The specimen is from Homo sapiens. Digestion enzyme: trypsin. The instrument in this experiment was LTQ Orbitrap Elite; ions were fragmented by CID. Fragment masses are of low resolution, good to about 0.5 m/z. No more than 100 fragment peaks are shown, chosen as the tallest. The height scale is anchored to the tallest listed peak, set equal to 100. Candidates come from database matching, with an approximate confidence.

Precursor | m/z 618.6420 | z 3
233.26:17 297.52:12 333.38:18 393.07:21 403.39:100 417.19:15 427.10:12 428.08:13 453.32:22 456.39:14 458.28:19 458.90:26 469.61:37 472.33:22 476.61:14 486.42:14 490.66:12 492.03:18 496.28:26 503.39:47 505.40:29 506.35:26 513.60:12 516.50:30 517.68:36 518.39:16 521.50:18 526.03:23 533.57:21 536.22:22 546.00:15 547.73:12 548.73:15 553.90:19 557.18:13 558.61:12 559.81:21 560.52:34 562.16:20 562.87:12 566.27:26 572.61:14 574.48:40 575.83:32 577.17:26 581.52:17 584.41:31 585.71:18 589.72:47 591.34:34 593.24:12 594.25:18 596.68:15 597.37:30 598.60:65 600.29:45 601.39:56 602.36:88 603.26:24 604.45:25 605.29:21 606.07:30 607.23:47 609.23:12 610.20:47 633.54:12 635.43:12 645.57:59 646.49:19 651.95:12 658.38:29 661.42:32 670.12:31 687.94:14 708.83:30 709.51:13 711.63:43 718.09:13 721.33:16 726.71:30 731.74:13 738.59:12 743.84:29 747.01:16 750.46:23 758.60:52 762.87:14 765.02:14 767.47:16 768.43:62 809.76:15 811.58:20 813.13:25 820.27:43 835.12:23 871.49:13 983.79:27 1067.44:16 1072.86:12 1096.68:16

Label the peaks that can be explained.
y3 403.39 | y4 516.50 | y5 645.57 | y6 758.60 | y7 871.49 | b10 1096.68 | b12²⁺ 670.12 | y12²⁺ or b13²⁺ 726.71 | y5 M+1 646.49

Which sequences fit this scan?
GEESTTTNYLIELIDR (high)